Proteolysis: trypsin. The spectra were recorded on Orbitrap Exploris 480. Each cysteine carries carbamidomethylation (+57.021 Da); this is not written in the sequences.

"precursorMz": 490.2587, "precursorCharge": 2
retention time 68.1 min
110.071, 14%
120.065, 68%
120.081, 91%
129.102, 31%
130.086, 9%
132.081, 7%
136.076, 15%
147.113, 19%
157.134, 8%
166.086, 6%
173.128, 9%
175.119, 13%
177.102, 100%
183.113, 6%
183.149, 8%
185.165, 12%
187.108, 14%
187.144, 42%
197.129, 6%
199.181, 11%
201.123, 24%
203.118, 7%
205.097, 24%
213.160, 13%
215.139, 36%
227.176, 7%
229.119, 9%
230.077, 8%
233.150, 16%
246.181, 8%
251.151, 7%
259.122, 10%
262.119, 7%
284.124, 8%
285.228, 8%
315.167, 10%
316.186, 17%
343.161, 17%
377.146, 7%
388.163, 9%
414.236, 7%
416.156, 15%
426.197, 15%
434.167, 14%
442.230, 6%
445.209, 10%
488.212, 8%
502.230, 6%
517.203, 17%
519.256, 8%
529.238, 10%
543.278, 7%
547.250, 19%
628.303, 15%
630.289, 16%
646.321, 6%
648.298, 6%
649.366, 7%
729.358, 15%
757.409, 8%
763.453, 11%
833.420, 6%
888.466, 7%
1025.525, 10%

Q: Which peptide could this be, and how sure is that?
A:
- GFGGDLVTLT, 99%

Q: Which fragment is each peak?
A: {"177.102": "a2", "120.081": "imm(F)", "120.065": "y1", "215.139": "y2-H2O", "205.097": "b2", "201.123": "int VT", "547.250": "b6", "316.186": "y3-H2O", "343.161": "int GGDL", "233.150": "y2", "416.156": "b5-H2O", "729.358": "b8-H2O", "628.303": "b7-H2O", "434.167": "b5", "213.160": "int LV", "185.165": "int LV-CO", "529.238": "b6-H2O", "229.119": "int DL", "173.128": "int VT-CO", "519.256": "a6", "757.409": "y8-H2O", "230.077": "int GGD", "262.119": "b3", "377.146": "int FGGD", "183.113": "int VT-H2O", "646.321": "b7"}